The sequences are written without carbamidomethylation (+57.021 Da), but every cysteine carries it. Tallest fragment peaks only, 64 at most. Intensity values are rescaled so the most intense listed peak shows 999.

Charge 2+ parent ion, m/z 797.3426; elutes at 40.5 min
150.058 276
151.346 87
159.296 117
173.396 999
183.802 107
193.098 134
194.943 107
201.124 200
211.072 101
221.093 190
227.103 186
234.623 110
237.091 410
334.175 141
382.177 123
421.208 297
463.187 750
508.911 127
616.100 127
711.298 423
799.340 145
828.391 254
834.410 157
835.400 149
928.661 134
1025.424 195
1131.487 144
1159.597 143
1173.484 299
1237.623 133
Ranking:
1. GYISPYFSTDPESM | 0.99
PTMs: none; Bonds covered: 7 of 13; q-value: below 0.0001; Protein: Chaperonin GroEL (groL2, A0A0D8FWT3); Residues: 196-209; Species: Ferrimicrobium acidiphilum; Peptide ends: one end was not made by the enzyme
Fragment ions: 150.058 y1, 237.091 y2, 463.187 y4, 1173.484 y10, 221.093 b2, 334.175 b3, 421.208 b4, 828.391 b7, 1131.487 b10, 193.098 a2, 201.124 IS internal, 227.103 PE internal, 711.298 PYFSTD internal

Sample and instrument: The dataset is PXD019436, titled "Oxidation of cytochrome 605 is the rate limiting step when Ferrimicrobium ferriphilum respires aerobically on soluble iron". The sample analysed here came from Ferrimicrobium acidiphilum DSM 19497. Recorded for this sample: run type: fraction series; strain: DSM 19497; material: cells; fraction: basic reverse phase fraction 09. Protease used: trypsin. The peptide ions were fragmented by HCD; the mass spectrometer was Orbitrap Fusion.